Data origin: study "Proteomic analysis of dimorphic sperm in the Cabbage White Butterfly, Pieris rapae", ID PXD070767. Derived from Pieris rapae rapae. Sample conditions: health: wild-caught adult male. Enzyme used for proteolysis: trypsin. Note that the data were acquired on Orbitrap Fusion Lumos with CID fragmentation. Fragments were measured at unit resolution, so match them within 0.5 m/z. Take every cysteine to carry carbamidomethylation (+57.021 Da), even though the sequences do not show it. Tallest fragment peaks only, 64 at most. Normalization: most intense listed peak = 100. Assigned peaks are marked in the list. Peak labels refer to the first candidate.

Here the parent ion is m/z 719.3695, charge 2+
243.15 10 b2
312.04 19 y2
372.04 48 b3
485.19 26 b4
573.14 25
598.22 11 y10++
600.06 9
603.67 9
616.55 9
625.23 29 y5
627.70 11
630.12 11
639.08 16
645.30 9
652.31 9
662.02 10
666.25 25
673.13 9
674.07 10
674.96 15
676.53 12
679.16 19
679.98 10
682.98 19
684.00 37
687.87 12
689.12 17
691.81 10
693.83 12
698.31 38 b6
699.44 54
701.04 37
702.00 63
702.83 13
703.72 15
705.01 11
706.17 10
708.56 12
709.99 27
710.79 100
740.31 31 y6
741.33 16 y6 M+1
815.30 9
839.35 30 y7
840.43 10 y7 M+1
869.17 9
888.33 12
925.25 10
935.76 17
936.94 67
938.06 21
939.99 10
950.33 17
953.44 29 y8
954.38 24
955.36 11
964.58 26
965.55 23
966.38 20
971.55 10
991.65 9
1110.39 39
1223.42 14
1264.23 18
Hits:
1. [Acetyl]-AEELNVDSLIHR (99%)
Modified residues: acetylation on the N-terminus; Formula: C61H100N18O22; Monoisotopic mass: 1436.7260 Da; Mass error: -1.0 ppm; Backbone bonds with an ion: 7 of 11; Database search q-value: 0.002